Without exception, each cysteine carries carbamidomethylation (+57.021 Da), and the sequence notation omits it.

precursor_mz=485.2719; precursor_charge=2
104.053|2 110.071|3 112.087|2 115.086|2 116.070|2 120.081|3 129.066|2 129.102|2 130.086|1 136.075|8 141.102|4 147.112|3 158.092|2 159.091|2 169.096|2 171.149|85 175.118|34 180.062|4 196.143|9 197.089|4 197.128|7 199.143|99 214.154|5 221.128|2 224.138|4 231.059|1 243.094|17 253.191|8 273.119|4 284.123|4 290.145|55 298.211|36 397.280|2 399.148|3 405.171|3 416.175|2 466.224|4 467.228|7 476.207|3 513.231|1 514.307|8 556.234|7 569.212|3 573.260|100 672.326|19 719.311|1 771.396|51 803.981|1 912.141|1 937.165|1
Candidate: VVVVPADDR (prob. 0.99)
PTMs: none
Chemical formula: C42H72N12O14
Matched intensity: 82%
Cleavages seen: 7 of 8
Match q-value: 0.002
Neutral mass: 968.529 Da
Order not fixed by the main ion series: none
Fragment annotation:
112.087 → immonium R-NH3
141.102 → PA-CO internal
158.092 → y1-NH3
169.096 → PA internal
171.149 → a2
175.118 → y1
197.128 → VP internal
199.143 → b2
231.059 → DD internal
273.119 → y2-NH3
284.123 → PAD internal
290.145 → y2
298.211 → b3
397.280 → b4
399.148 → PADD internal
405.171 → y3
476.207 → y4
556.234 → y5-NH3
573.260 → y5
672.326 → y6
771.396 → y7

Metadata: The digest was prepared with trypsin. Spectra were acquired on Q Exactive. The software merged each recognised isotope cluster into one peak at charge 1.